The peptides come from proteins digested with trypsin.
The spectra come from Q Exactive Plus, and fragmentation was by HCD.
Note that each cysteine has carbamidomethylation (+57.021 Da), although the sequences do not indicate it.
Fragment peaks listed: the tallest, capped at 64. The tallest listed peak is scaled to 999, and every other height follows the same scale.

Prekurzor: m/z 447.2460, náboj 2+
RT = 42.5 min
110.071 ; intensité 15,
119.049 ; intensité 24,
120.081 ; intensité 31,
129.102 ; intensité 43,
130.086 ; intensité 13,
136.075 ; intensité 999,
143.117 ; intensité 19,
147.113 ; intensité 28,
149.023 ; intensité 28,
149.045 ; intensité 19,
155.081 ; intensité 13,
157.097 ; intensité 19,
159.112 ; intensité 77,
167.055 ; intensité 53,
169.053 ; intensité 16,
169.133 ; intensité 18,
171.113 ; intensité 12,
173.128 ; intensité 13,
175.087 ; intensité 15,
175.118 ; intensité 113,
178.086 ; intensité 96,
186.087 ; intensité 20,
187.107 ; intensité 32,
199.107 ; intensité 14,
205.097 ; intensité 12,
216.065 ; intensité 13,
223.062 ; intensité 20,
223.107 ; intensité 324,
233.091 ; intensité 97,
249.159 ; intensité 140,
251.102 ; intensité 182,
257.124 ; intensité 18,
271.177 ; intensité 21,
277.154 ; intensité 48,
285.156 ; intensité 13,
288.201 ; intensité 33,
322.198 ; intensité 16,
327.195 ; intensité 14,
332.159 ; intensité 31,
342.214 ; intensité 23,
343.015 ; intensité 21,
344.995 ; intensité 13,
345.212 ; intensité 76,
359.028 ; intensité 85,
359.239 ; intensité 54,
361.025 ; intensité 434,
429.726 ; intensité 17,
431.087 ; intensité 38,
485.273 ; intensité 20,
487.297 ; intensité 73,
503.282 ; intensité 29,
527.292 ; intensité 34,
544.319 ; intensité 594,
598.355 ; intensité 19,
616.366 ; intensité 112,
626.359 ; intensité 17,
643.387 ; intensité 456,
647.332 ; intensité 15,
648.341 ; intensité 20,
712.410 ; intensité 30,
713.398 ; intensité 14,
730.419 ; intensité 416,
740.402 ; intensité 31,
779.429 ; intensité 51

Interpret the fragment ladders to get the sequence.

The precursor, m/z 447.2460 with charge state 2+, has neutral mass 892.477 Da.

y series, C-terminal end first, starting from the mass of water plus a proton (19.018):
y1 175.118: +156.100 = R
y2 288.201: +113.083 = L/I
y3 359.239: +71.038 = A
y4 487.297: +128.058 = Q
y5 544.319: +57.022 = G
y6 643.387: +99.068 = V
y7 730.419: +87.032 = S
From the last y ion to the intact peptide (MH+): 163.07 = Y

YSVGQALR, calculated mass 892.477 Da, is the peptide that was matched. The mass differences alone cannot distinguish L from I.

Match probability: 0.99
Labelled peaks:
129.102 internal VG-CO
136.075 immonium Y
157.097 internal VG
159.112 internal SV-CO
175.118 y1
186.087 internal GQ
187.107 internal SV
223.107 a2
233.091 b2-H2O
251.102 b2
257.124 internal GQA
271.177 y2-NH3
285.156 internal VGQ
288.201 y2
322.198 y6++
332.159 b3-H2O
342.214 y3-NH3
359.239 y3
487.297 y4
527.292 y5-NH3
544.319 y5
626.359 y6-NH3
643.387 y6
712.410 y7-H2O
713.398 y7-NH3
730.419 y7